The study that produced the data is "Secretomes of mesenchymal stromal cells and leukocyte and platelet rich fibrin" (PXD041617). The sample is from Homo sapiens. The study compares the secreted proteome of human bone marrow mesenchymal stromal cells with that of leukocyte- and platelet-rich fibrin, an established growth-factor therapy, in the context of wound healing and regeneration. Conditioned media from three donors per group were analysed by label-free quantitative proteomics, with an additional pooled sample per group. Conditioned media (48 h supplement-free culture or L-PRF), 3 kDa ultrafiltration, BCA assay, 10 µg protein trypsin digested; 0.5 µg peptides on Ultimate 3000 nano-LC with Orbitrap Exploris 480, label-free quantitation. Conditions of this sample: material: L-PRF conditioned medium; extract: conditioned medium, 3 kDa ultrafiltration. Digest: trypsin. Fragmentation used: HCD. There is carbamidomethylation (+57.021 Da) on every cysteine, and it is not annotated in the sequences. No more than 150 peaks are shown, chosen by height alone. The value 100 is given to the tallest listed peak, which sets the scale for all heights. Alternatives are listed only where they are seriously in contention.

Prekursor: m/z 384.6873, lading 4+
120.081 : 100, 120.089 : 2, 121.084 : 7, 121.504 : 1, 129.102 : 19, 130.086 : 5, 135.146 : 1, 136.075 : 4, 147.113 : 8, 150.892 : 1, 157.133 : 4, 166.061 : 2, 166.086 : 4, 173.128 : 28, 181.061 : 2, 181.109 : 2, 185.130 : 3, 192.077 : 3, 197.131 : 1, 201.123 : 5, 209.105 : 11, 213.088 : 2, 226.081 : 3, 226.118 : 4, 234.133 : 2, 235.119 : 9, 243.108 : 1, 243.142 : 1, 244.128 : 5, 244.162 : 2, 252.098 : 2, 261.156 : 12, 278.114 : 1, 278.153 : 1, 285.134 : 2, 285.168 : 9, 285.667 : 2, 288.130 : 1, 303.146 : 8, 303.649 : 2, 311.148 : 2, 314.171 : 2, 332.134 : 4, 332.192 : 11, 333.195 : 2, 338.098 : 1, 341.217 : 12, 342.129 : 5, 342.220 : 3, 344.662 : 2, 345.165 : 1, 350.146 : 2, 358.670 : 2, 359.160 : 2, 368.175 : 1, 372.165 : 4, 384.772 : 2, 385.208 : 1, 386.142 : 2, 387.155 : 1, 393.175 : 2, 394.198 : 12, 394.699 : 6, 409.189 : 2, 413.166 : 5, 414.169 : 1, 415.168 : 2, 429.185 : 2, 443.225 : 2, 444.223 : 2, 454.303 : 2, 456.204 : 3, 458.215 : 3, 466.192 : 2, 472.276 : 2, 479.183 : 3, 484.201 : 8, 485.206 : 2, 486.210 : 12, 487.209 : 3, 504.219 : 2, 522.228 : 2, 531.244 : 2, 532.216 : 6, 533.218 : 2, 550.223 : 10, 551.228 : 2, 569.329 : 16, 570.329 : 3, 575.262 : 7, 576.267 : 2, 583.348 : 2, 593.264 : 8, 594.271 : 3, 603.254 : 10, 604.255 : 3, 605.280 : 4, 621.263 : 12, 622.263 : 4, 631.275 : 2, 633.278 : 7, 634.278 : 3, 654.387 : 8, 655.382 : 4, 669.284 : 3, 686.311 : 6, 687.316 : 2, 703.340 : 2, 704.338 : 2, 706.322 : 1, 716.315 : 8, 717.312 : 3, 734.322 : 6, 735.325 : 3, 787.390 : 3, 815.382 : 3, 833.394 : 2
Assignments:
* 120.08 = imm(F)
* 121.08 = imm(F) isotope
* 129.10 = y_1-H2O
* 130.09 = y_1-NH3
* 136.08 = imm(Y)
* 147.11 = y_1
* 173.13 = int TV-CO
* 181.11 = a_2
* 201.12 = int TV
* 209.11 = b_2
* 243.11 = int QN
* 244.13 = y_2-NH3
* 261.16 = y_2
* 278.11 = int YGG
* 332.19 = y_3
* 333.20 = y_3 isotope
* 372.17 = b_3
* 429.19 = b_4
* 443.23 = y_4-H2O
* 458.22 = a_5
* 486.21 = b_5
* 487.21 = b_5 isotope
* 605.28 = a_6
* 633.28 = b_6
* 634.28 = b_6 isotope
* 686.31 = y_6-NH3
* 687.32 = y_6-NH3 isotope
* 703.34 = y_6
* 704.34 = y_6 isotope
* 716.32 = b_7-H2O
* 717.31 = b_7-H2O isotope
* 734.32 = b_7
* 735.33 = b_7 isotope
* 815.38 = b_8-H2O
* 833.39 = b_8
Plausible peptides:
1) AHYGGFTVQNEANK [0.99]
Intensity explained: 51%
Backbone bonds with an ion: 10 of 13
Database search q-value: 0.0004
Protein match: Fibrinogen beta chain (FGB, P02675)
Species: Homo sapiens
Observed mass: 1534.720 Da
Residues whose order the peaks leave open: A1-H2, Q9-E11